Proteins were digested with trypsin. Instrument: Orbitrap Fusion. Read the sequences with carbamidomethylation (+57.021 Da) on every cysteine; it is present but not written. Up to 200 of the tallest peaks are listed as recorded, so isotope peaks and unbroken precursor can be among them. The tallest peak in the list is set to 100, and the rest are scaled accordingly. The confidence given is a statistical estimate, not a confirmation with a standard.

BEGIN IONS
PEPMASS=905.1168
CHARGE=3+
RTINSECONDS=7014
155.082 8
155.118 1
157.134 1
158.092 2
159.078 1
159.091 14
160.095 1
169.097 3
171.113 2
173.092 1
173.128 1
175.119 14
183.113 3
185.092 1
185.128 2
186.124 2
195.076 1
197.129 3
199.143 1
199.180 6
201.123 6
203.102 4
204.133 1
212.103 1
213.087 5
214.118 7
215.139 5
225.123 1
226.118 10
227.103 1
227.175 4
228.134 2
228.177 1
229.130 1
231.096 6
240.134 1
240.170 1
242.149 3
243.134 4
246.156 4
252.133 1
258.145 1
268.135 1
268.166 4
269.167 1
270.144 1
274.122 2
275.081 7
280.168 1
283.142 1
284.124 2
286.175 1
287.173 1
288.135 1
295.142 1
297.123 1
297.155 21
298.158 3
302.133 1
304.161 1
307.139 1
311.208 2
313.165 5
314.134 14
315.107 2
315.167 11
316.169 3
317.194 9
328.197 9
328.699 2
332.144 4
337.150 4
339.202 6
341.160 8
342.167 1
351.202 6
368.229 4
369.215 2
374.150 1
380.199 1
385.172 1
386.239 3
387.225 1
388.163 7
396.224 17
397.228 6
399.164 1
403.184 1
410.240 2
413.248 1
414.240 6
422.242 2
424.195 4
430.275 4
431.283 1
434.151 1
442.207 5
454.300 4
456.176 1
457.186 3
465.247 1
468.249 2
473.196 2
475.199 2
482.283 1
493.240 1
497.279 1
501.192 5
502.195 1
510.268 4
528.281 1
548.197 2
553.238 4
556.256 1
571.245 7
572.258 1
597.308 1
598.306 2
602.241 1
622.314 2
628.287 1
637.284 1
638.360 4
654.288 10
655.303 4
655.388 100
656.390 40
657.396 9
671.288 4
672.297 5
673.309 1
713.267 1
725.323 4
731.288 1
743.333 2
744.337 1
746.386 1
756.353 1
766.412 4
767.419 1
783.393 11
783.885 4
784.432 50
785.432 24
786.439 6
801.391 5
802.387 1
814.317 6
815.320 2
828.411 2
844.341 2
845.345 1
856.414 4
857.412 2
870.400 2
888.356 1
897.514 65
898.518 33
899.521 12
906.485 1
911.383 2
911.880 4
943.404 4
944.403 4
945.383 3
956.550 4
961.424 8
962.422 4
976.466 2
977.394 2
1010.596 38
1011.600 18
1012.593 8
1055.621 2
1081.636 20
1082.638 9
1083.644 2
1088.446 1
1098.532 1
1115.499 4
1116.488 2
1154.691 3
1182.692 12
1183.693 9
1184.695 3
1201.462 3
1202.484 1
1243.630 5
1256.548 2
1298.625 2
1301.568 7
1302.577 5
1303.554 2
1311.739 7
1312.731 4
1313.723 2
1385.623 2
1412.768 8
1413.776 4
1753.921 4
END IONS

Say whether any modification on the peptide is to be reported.
No.

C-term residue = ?
Arginine, symbol R.

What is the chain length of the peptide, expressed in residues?
Length: 25 residues.

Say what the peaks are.
175.119 is y1, 246.156 is y2, 317.194 is y3, 430.275 is y4, 655.388 is y6, 328.197 is y6^2, 784.432 is y7, 897.514 is y8, 1010.596 is y9, 1081.636 is y10, 1182.692 is y11, 1311.739 is y12, 1412.768 is y13, 214.118 is b3, 315.167 is b4, 414.240 is b5, 528.281 is b6, 801.391 is b8, 961.424 is b9, 1115.499 is b11, 1301.568 is b12, 158.092 is y1-NH3, 229.130 is y2-NH3, 413.248 is y4-NH3, 638.360 is y6-NH3, 766.412 is y7-H2O, 297.155 is b4-H2O, 396.224 is b5-H2O, 510.268 is b6-H2O, 671.288 is b7-NH3, 943.404 is b9-H2O, 944.403 is b9-NH3, 186.124 is a3, 287.173 is a4, 386.239 is a5, 155.082 is int(PG), 157.134 is int(AI-CO), 173.092 is int(TA), 173.128 is int(VT-CO), 183.113 is int(VT-H2O), 185.128 is int(AI), 199.180 is int(IL-CO), 201.123 is int(VT), 203.102 is int(TE-CO), 213.087 is int(TE-H2O), 215.139 is int(LE-CO), 225.123 is int(LE-H2O), 226.118 is int(PQ), 227.103 is int(EP), 227.175 is int(IL), 231.096 is int(TE), 240.134 is int(GVT-H2O), 242.149 is int(QI), 243.134 is int(LE), 258.145 is int(GVT), 268.166 is int(TAI-H2O), 274.122 is int(CI), 275.081 is int(NC), 284.124 is int(ETA-H2O), 286.175 is int(TAI), 288.135 is int(WT), 302.133 is int(ETA), 314.134 is int(TET-H2O), 332.144 is int(TET), 339.202 is int(PQI), 341.160 is int(PGW), 374.150 is int(VNC), 388.163 is int(NCI), 403.184 is int(TETA), 410.240 is int(PQIA), 434.151 is int(CIC), 442.207 is int(PGWT), 475.199 is int(TVNC), 501.192 is int(CPGW), 548.197 is int(NCIC), 672.297 is int(PGWTET), 159.091 is immonium W, 160.095 is immonium W 13C, 228.177 is int(IL) 13C, 269.167 is int(TAI-H2O) 13C, 298.158 is b4-H2O 13C, 316.169 is b4 13C, 328.699 is y6^2 13C, 397.228 is b5-H2O 13C, 431.283 is y4 13C, 502.195 is int(CPGW) 13C, 656.390 is y6 13C, 657.396 is y6 13C2, 767.419 is y7-H2O 13C, 785.432 is y7 13C, 786.439 is y7 13C2, 898.518 is y8 13C, 899.521 is y8 13C2, 962.422 is b9 13C, 1011.600 is y9 13C, 1082.638 is y10 13C, 1083.644 is y10 13C2, 1183.693 is y11 13C, 1184.695 is y11 13C2, 1302.577 is b12 13C, 1312.731 is y12 13C, 1413.776 is y13 13C

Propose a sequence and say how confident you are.
  GGVTVNCICPGWTETAILEPQIAAR (prob. 0.99)